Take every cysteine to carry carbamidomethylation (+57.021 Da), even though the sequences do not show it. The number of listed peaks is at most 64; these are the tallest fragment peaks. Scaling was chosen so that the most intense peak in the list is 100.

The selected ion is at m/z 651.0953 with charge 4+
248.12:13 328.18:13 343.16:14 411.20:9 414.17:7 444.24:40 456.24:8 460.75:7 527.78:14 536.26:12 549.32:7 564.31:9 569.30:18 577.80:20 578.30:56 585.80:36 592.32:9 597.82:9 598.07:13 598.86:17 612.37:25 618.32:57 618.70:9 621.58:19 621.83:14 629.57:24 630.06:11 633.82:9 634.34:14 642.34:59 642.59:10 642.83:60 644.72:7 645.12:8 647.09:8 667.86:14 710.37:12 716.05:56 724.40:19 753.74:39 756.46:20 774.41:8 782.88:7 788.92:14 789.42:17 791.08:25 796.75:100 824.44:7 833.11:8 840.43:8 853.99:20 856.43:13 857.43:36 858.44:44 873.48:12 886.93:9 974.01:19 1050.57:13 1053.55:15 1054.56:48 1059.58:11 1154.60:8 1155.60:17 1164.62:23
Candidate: NVELGAKNQAEIVPKPEEIKGSNH
P(correct): 90%
Mods: none
Molecular formula: C112H185N33O38
Calculated monoisotopic mass: 2600.3558 Da
Share of listed intensity explained: 34%
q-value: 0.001
Precursor neutral mass: 2600.352 Da
Peptide ends: one end was not made by the enzyme
Stretches of unproven order: N1-V2, G5-Q9, P14-E18, I19-K20, G21-H24
What each peak is: y4 at 414.17 | y6^2+ at 328.18 | y11^2+ at 618.32 | y12^2+ at 667.86 | y13^2+ at 724.40 | y14^2+ at 788.92 | y15^2+ at 824.44 | y20^3+ at 716.05 | y21^3+ at 753.74 | y22^3+ at 796.75 | y22^4+ at 597.82 | b3 at 343.16 | b4 at 456.24 | b11^2+ at 577.80 | b12^2+ at 634.34 | b18^2+ at 974.01 | y22^4+ iso1 at 598.07 | y14^2+ iso1 at 789.42

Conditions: The analysed material came from Chlamydomonas reinhardtii. Experimental condition: run type: fraction series; strain: UTEX 90; material: whole-cell native extract; treatment: DSSO crosslinking (0.5 mM, 1 hour); extract: size exclusion chromatography fraction of native extract; fraction: SEC fraction 6. Proteins were proteolysed with chymotrypsin. Note that the data were acquired on Orbitrap Fusion Lumos with CID fragmentation.